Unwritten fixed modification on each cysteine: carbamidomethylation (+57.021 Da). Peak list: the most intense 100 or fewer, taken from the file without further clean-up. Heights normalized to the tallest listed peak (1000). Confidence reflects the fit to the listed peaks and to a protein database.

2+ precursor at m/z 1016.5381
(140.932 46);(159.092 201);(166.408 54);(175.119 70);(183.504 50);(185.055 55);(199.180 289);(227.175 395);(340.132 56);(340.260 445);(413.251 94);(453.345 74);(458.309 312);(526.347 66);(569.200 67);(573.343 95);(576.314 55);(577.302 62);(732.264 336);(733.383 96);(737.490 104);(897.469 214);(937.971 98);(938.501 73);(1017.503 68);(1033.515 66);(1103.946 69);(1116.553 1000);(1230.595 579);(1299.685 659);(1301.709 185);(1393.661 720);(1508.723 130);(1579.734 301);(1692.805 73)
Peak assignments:
175.12: y1
458.31: y4
1116.55: y10
1230.60: y11
1393.66: y12
1579.73: y13
227.18: b2
340.26: b3
453.35: b4
199.18: a2
576.31: internal-LLWY
159.09: imm. W
Sequence: LILLWYNPTTEDDGLLR
Assignment confidence: firm, 99%
Modifications: none; Formula: C94H146N22O28; Monoisotopic mass: 2031.0677 Da; Share of listed intensity explained: 61%; Protein's organism: Nematostella vectensis; Observed mass: 2031.062 Da; Order not fixed by the main ion series: P8-D13, G14-L16

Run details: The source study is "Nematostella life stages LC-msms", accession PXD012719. The biological source of the sample is Nematostella vectensis. Protein cleavage by trypsin. Acquisition was done on Q Exactive. Peaks come from MaxQuant's processed lists, in which most multiply charged fragments are given as 1+.